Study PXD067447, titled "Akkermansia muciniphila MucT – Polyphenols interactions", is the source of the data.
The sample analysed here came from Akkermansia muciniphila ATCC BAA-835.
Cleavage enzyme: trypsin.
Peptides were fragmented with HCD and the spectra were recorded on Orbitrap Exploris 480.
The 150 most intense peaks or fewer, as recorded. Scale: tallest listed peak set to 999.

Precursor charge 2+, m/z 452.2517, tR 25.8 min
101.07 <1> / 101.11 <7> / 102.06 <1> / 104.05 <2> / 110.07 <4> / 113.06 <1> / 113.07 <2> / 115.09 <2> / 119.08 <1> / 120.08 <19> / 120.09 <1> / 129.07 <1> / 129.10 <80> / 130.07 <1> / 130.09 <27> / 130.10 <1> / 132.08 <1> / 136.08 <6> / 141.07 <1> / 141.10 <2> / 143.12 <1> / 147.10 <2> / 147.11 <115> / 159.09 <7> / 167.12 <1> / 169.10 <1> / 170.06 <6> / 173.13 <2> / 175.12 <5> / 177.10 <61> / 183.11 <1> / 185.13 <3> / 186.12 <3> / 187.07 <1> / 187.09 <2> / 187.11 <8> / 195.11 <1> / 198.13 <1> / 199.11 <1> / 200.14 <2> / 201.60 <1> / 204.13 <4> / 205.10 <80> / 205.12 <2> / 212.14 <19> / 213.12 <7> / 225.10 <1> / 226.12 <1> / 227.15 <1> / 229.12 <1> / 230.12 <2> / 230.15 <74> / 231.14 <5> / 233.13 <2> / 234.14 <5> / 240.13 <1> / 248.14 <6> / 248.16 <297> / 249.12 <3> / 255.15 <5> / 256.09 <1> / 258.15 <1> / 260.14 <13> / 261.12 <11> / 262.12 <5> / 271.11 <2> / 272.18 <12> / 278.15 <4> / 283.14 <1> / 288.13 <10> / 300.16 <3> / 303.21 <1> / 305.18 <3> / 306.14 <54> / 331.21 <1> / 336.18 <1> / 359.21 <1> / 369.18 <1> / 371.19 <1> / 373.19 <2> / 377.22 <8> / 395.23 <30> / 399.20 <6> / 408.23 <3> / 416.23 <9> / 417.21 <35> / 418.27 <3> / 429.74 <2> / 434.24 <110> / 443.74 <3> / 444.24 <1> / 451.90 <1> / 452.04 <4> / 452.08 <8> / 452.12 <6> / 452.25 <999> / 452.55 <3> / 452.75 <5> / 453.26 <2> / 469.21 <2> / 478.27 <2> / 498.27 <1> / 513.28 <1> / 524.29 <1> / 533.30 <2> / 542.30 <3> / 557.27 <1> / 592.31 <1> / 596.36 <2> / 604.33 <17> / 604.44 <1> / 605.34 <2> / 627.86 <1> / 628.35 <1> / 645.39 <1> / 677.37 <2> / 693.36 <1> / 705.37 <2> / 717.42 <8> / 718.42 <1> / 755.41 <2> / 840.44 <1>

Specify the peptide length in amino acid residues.
8 residues in total.

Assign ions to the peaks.
147.11,y1
234.14,y2
305.18,y3
418.27,y4
533.30,y5
604.33,y6
717.42,y7
359.21,y7(2+)
129.10,y1-H2O
130.09,y1-NH3
258.15,y5-H2O(2+)
272.18,a2
443.74,precursor-NH3(2+)
452.25,precursor(2+)
101.11,immonium K
159.09,immonium W
444.24,precursor-NH3(2+)+i
452.75,precursor(2+)+i
605.34,y6+i
718.42,y7+i

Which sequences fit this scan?
WIADLASK (confident, 99%)

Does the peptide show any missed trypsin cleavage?
None present.

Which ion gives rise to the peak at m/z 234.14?
m/z 234.14 is labelled y2, which refers to the last 2 residues (SK), charge 1+.

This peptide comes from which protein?
Uncharacterized protein (Amuc_1267, B2URK7), residues 95 to 102.